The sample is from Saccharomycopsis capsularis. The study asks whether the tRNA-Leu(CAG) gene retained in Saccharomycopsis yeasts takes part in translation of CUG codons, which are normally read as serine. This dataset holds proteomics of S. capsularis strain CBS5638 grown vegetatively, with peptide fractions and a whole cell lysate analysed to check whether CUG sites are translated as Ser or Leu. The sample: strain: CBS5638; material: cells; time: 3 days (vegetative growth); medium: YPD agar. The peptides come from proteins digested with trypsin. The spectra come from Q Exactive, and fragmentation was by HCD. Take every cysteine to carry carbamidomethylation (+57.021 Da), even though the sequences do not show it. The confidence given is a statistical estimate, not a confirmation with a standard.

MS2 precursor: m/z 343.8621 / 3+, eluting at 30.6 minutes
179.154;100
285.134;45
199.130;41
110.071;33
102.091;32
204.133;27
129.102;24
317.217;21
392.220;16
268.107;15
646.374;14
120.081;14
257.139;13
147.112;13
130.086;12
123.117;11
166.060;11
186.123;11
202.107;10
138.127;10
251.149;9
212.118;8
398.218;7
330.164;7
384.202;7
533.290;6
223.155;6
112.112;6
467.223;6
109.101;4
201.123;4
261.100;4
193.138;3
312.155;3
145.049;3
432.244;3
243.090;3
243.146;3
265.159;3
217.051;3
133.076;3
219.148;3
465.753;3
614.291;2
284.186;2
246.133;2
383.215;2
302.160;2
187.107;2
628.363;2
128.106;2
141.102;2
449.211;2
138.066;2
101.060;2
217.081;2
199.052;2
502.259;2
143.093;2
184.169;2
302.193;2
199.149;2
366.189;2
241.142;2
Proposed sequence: VFHLTDLGK (confidence 99%)
Modifications: none; Calculated mass: 1028.5655 Da; Share of listed intensity explained: 38%; Bond coverage: 8 of 8; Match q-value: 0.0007; From protein: 3-hydroxyanthranilate 3,4-dioxygenase (BNA1, A0AAV5QPB3); Observed mass: 1028.564 Da; Residues the ladder does not order: none
Peak identities:
H immonium: 110.071
y2: 204.133
y1-H2O: 129.102
y3: 317.217
y7++: 392.220
y6: 646.374
F immonium: 120.081
y1: 147.112
y1-NH3: 130.086
y2-H2O: 186.123
int(FHL): 398.218
int(LTD): 330.164
b3: 384.202
y5: 533.290
int(HLTD): 467.223
int(LTD-H2O): 312.155
y4: 432.244
a2: 219.148
y8++: 465.753
y7-H2O++: 383.215
y2-NH3: 187.107
y6-H2O: 628.363
b3-H2O: 366.189